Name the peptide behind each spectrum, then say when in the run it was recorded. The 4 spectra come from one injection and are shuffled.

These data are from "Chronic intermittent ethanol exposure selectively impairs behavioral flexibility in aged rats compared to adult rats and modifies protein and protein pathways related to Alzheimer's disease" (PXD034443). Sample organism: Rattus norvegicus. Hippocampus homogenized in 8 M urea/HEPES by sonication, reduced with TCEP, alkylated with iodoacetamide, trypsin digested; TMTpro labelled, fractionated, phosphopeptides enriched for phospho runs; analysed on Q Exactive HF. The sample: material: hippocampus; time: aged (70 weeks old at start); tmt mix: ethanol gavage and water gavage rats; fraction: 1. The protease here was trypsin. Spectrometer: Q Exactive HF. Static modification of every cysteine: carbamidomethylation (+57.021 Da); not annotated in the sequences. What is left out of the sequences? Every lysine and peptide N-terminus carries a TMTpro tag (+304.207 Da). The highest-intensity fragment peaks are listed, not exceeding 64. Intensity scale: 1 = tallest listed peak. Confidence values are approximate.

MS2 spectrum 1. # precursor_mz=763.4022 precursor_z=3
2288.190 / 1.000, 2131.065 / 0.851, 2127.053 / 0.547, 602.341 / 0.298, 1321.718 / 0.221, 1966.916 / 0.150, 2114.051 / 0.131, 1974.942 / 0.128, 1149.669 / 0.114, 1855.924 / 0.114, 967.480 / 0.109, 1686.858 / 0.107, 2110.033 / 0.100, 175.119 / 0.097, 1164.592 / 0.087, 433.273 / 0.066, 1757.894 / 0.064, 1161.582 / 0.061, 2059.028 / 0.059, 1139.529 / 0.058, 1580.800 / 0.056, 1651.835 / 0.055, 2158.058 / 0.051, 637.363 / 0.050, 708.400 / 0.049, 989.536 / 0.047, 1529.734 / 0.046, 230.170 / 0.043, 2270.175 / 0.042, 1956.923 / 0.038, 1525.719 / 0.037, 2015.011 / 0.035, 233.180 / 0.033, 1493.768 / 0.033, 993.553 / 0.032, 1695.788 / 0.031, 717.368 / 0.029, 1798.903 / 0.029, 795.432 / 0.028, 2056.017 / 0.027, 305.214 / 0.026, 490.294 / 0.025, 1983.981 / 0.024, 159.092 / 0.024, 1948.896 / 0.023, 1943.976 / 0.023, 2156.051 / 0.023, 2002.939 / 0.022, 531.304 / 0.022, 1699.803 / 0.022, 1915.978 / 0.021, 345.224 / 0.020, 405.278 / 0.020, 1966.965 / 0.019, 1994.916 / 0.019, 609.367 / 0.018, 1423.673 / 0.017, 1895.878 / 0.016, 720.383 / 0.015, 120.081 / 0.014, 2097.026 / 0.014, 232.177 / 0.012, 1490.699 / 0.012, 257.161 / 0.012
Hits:
1) QGFASGDGDKDAWAVR (0.99)
Fragment annotation:
2288.190 / 1.000 (p), 2131.065 / 0.851 (none), 2127.053 / 0.547 (none), 602.341 / 0.298 (y5), 1321.718 / 0.221 (y9), 1966.916 / 0.150 (none), 2114.051 / 0.131 (none), 1974.942 / 0.128 (none), 1149.669 / 0.114 (y7), 1855.924 / 0.114 (y15), 967.480 / 0.109 (b7), 1686.858 / 0.107 (b11), 2110.033 / 0.100 (none), 175.119 / 0.097 (y1), 1164.592 / 0.087 (none), 433.273 / 0.066 (b1), 1757.894 / 0.064 (b12), 1161.582 / 0.061 (none), 2059.028 / 0.059 (none), 1139.529 / 0.058 (b9), 1580.800 / 0.056 (y12), 1651.835 / 0.055 (y13), 2158.058 / 0.051 (none), 637.363 / 0.050 (b3), 708.400 / 0.049 (b4), 989.536 / 0.047 (none), 1529.734 / 0.046 (none), 230.170 / 0.043 (none), 2270.175 / 0.042 (none), 1956.923 / 0.038 (none), 1525.719 / 0.037 (none), 2015.011 / 0.035 (b14), 233.180 / 0.033 (none), 1493.768 / 0.033 (y11), 993.553 / 0.032 (none), 1695.788 / 0.031 (none), 717.368 / 0.029 (y6), 1798.903 / 0.029 (y14), 795.432 / 0.028 (b5), 2056.017 / 0.027 (none), 305.214 / 0.026 (cleaved tag), 490.294 / 0.025 (b2), 1983.981 / 0.024 (none), 159.092 / 0.024 (Imm-W), 1948.896 / 0.023 (none), 1943.976 / 0.023 (b13), 2156.051 / 0.023 (none), 2002.939 / 0.022 (none), 531.304 / 0.022 (y4), 1699.803 / 0.022 (none), 1915.978 / 0.021 (a13), 345.224 / 0.020 (y3), 405.278 / 0.020 (a1), 1966.965 / 0.019 (none), 1994.916 / 0.019 (none), 609.367 / 0.018 (a3), 1423.673 / 0.017 (none), 1895.878 / 0.016 (none), 720.383 / 0.015 (internal DGDK), 120.081 / 0.014 (Imm-F), 2097.026 / 0.014 (none), 232.177 / 0.012 (none), 1490.699 / 0.012 (none), 257.161 / 0.012 (y2-NH3)
tR = 52.8 min

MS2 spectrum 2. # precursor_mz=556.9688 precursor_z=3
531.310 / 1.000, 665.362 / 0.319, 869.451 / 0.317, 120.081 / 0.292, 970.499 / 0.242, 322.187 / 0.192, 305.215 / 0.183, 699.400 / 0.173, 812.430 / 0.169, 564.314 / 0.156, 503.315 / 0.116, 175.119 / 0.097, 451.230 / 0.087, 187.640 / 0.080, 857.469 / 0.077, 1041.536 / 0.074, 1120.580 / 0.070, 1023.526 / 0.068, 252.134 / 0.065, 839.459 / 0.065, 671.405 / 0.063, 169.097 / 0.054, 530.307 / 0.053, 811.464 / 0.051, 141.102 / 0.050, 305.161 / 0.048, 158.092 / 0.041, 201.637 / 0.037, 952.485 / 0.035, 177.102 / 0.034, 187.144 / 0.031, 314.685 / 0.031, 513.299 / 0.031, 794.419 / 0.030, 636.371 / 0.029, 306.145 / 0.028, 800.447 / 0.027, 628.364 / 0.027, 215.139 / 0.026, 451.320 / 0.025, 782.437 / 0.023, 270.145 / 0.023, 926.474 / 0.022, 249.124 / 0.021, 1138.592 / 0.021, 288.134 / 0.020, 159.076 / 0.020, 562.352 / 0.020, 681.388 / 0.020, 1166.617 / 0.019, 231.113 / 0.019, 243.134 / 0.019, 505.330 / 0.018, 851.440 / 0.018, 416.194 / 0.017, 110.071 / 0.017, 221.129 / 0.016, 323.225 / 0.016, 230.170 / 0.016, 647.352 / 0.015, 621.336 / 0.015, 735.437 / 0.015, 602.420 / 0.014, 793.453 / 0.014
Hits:
1) PEPATGFTLEFR (0.99)
Fragment annotation:
531.310 / 1.000 (b2), 665.362 / 0.319 (y5), 869.451 / 0.317 (y7), 120.081 / 0.292 (Imm-F), 970.499 / 0.242 (y8), 322.187 / 0.192 (y2), 305.215 / 0.183 (cleaved tag), 699.400 / 0.173 (b4), 812.430 / 0.169 (y6), 564.314 / 0.156 (y4), 503.315 / 0.116 (a2), 175.119 / 0.097 (y1), 451.230 / 0.087 (y3), 187.640 / 0.080 (none), 857.469 / 0.077 (b6), 1041.536 / 0.074 (y9), 1120.580 / 0.070 (y10-H2O), 1023.526 / 0.068 (y9-H2O), 252.134 / 0.065 (internal PAT-H2O), 839.459 / 0.065 (b6-H2O), 671.405 / 0.063 (a4), 169.097 / 0.054 (internal PA), 530.307 / 0.053 (none), 811.464 / 0.051 (none), 141.102 / 0.050 (internal PA-CO), 305.161 / 0.048 (y2-NH3), 158.092 / 0.041 (y1-NH3), 201.637 / 0.037 (none), 952.485 / 0.035 (y8-H2O), 177.102 / 0.034 (none), 187.144 / 0.031 (internal TL-CO), 314.685 / 0.031 (none), 513.299 / 0.031 (b2-H2O), 794.419 / 0.030 (y6-H2O), 636.371 / 0.029 (none), 306.145 / 0.028 (internal TGF), 800.447 / 0.027 (b5), 628.364 / 0.027 (b3), 215.139 / 0.026 (internal TL), 451.320 / 0.025 (none), 782.437 / 0.023 (b5-H2O), 270.145 / 0.023 (internal PAT), 926.474 / 0.022 (none), 249.124 / 0.021 (internal FT), 1138.592 / 0.021 (y10), 288.134 / 0.020 (internal TGF-H2O), 159.076 / 0.020 (internal TG), 562.352 / 0.020 (none), 681.388 / 0.020 (b4-H2O), 1166.617 / 0.019 (none), 231.113 / 0.019 (internal FT-H2O), 243.134 / 0.019 (internal LE), 505.330 / 0.018 (none), 851.440 / 0.018 (y7-H2O), 416.194 / 0.017 (none), 110.071 / 0.017 (none), 221.129 / 0.016 (internal FT-CO), 323.225 / 0.016 (none), 230.170 / 0.016 (none), 647.352 / 0.015 (y5-H2O), 621.336 / 0.015 (none), 735.437 / 0.015 (none), 602.420 / 0.014 (none), 793.453 / 0.014 (none)
tR = 77.0 min

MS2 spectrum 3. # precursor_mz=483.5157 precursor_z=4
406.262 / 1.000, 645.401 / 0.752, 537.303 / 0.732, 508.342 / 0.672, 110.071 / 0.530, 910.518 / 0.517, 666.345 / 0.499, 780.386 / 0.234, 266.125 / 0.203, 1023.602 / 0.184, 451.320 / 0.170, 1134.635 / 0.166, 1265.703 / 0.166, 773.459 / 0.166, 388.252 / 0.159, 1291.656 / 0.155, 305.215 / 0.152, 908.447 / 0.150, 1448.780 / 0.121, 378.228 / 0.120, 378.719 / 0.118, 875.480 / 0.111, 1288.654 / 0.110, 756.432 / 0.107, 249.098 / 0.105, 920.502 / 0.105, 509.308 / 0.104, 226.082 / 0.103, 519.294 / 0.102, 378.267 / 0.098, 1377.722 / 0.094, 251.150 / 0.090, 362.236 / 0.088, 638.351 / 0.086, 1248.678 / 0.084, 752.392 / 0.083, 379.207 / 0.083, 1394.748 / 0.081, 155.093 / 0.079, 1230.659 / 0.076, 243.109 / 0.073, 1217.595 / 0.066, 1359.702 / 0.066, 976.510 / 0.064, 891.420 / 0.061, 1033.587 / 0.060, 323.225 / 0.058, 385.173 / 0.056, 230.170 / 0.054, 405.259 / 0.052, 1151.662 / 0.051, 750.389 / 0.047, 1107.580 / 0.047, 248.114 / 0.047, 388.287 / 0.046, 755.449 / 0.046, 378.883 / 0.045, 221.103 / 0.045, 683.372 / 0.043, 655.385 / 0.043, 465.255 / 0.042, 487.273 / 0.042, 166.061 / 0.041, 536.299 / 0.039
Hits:
1) TMENQIHQHGK (0.99)
Fragment annotation:
406.262 / 1.000 (b1), 645.401 / 0.752 (y3), 537.303 / 0.732 (b2), 508.342 / 0.672 (y2), 110.071 / 0.530 (Imm-H), 910.518 / 0.517 (y5), 666.345 / 0.499 (b3), 780.386 / 0.234 (b4), 266.125 / 0.203 (internal HQ), 1023.602 / 0.184 (y6), 451.320 / 0.170 (y1), 1134.635 / 0.166 (y7-NH3), 1265.703 / 0.166 (y8), 773.459 / 0.166 (y4), 388.252 / 0.159 (none), 1291.656 / 0.155 (none), 305.215 / 0.152 (cleaved tag), 908.447 / 0.150 (b5), 1448.780 / 0.121 (none), 378.228 / 0.120 (none), 378.719 / 0.118 (y4-NH3(2+)), 875.480 / 0.111 (none), 1288.654 / 0.110 (none), 756.432 / 0.107 (y4-NH3), 249.098 / 0.105 (none), 920.502 / 0.105 (none), 509.308 / 0.104 (a2), 226.082 / 0.103 (none), 519.294 / 0.102 (b2-H2O), 378.267 / 0.098 (a1), 1377.722 / 0.094 (y9-NH3), 251.150 / 0.090 (internal IH), 362.236 / 0.088 (none), 638.351 / 0.086 (a3), 1248.678 / 0.084 (y8-NH3), 752.392 / 0.083 (a4), 379.207 / 0.083 (internal QIH), 1394.748 / 0.081 (y9), 155.093 / 0.079 (none), 1230.659 / 0.076 (none), 243.109 / 0.073 (internal NQ), 1217.595 / 0.066 (none), 1359.702 / 0.066 (none), 976.510 / 0.064 (none), 891.420 / 0.061 (b5-NH3), 1033.587 / 0.060 (none), 323.225 / 0.058 (none), 385.173 / 0.056 (none), 230.170 / 0.054 (none), 405.259 / 0.052 (none), 1151.662 / 0.051 (y7), 750.389 / 0.047 (none), 1107.580 / 0.047 (none), 248.114 / 0.047 (none), 388.287 / 0.046 (none), 755.449 / 0.046 (y4-H2O), 378.883 / 0.045 (none), 221.103 / 0.045 (none), 683.372 / 0.043 (none), 655.385 / 0.043 (none), 465.255 / 0.042 (none), 487.273 / 0.042 (none), 166.061 / 0.041 (none), 536.299 / 0.039 (none)
tR = 26.4 min

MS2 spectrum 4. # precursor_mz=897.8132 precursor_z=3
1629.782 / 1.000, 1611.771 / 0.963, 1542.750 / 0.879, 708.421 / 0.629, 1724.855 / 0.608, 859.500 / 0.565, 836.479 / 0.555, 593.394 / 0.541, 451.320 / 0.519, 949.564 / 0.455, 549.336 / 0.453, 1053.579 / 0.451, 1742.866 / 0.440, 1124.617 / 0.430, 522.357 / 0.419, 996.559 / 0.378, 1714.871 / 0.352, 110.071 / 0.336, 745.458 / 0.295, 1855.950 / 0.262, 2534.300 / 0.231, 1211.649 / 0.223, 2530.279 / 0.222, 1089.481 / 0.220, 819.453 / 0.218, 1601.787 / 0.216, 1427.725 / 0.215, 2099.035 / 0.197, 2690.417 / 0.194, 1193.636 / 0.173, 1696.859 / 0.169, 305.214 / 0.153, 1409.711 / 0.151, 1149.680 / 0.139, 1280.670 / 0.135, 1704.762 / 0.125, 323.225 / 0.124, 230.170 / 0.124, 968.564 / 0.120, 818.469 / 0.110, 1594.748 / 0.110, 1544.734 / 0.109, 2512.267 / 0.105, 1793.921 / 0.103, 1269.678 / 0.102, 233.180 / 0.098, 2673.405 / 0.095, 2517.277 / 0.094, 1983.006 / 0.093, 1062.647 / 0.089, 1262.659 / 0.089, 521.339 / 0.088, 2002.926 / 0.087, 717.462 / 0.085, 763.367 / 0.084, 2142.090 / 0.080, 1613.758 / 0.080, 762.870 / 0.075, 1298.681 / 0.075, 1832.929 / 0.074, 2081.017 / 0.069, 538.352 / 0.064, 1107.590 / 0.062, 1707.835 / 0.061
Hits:
1) PFPVNHGASSEDSLLQDAAK (0.90)
2) FPPVNHGASSEDSLLQDAAK (0.05)
Fragment annotation (first sequence):
1629.782 / 1.000 (b13), 1611.771 / 0.963 (b13-H2O), 1542.750 / 0.879 (b12), 708.421 / 0.629 (y4), 1724.855 / 0.608 (b14-H2O), 859.500 / 0.565 (b5), 836.479 / 0.555 (y5), 593.394 / 0.541 (y3), 451.320 / 0.519 (y1), 949.564 / 0.455 (y6), 549.336 / 0.453 (b2), 1053.579 / 0.451 (b7), 1742.866 / 0.440 (b14), 1124.617 / 0.430 (b8), 522.357 / 0.419 (y2), 996.559 / 0.378 (b6), 1714.871 / 0.352 (a14), 110.071 / 0.336 (Imm-H), 745.458 / 0.295 (b4), 1855.950 / 0.262 (b15), 2534.300 / 0.231 (none), 1211.649 / 0.223 (b9), 2530.279 / 0.222 (none), 1089.481 / 0.220 (none), 819.453 / 0.218 (y5-NH3), 1601.787 / 0.216 (a13), 1427.725 / 0.215 (b11), 2099.035 / 0.197 (b17), 2690.417 / 0.194 (none), 1193.636 / 0.173 (b9-H2O), 1696.859 / 0.169 (none), 305.214 / 0.153 (cleaved tag), 1409.711 / 0.151 (b11-H2O), 1149.680 / 0.139 (y8), 1280.670 / 0.135 (b10-H2O), 1704.762 / 0.125 (none), 323.225 / 0.124 (none), 230.170 / 0.124 (none), 968.564 / 0.120 (a6), 818.469 / 0.110 (y5-H2O), 1594.748 / 0.110 (none), 1544.734 / 0.109 (none), 2512.267 / 0.105 (none), 1793.921 / 0.103 (none), 1269.678 / 0.102 (none), 233.180 / 0.098 (none), 2673.405 / 0.095 (none), 2517.277 / 0.094 (none), 1983.006 / 0.093 (none), 1062.647 / 0.089 (y7), 1262.659 / 0.089 (none), 521.339 / 0.088 (a2), 2002.926 / 0.087 (none), 717.462 / 0.085 (a4), 763.367 / 0.084 (b12-NH3(2+)), 2142.090 / 0.080 (none), 1613.758 / 0.080 (none), 762.870 / 0.075 (b12-H2O(2+)), 1298.681 / 0.075 (b10), 1832.929 / 0.074 (y15), 2081.017 / 0.069 (b17-H2O), 538.352 / 0.064 (none), 1107.590 / 0.062 (b8-NH3), 1707.835 / 0.061 (none)
tR = 65.5 min